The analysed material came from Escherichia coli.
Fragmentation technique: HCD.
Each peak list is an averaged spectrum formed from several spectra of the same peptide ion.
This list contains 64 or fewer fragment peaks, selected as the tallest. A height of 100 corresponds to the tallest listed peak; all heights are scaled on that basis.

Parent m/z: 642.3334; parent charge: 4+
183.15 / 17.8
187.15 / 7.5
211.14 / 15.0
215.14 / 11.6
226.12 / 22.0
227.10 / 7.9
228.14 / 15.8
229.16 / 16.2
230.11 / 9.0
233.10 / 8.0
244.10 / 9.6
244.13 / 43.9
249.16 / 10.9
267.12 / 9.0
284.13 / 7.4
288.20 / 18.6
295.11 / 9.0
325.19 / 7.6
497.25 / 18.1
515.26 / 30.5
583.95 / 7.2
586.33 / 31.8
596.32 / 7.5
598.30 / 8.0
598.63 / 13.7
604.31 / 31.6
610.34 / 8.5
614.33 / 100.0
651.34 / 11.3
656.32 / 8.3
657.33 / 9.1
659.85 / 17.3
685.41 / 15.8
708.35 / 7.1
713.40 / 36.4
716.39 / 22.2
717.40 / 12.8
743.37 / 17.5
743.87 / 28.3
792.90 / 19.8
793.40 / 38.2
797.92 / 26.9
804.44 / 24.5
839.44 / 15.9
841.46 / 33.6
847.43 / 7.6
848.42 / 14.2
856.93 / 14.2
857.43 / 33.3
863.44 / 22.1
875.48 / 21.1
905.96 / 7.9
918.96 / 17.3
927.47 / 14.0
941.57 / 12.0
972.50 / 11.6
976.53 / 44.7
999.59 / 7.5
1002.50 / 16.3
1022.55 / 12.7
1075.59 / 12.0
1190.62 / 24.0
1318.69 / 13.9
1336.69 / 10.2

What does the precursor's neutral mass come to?
Evaluating 4 × (m/z − 1.00728) gives 2565.304 Da.

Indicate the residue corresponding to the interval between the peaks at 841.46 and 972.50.
Delta = 131.04; match: methionine (M) (residue mass 131.04).

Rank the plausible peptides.
  REGATVVQMYLQDVTASMSRPVK [confident, 99%]

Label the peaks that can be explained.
[(228.14, "int(VQ)"), (229.16, "y2-17"), (230.11, "int(GAT)"), (244.10, "int(QD)"), (267.12, "int(MY-28)"), (295.11, "int(MY)"), (497.25, "b5-18"), (515.26, "b5"), (586.33, "a6"), (596.32, "b6-18"), (614.33, "b6"), (651.34, "y12-17^2"), (659.85, "y12^2"), (685.41, "a7"), (713.40, "b7"), (716.39, "y13^2"), (797.92, "y14^2"), (804.44, "y7"), (841.46, "b8"), (863.44, "y15^2"), (875.48, "y8"), (918.96, "y16-17^2"), (927.47, "y16^2"), (972.50, "b9"), (976.53, "y9"), (1075.59, "y10"), (1190.62, "y11"), (1318.69, "y12")]

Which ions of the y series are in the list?
y7, y8, y9, y10, y11, y12, y13, y14, y15 and y16.

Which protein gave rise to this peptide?
Periplasmic beta-glucosidase (bglX, P33363), residues 681 to 703.

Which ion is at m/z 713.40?
The peak at m/z 713.40 belongs to b7, i.e. the first 7 residues (REGATVV), charge 1+.

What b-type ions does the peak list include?
b5, b6, b7, b8 and b9.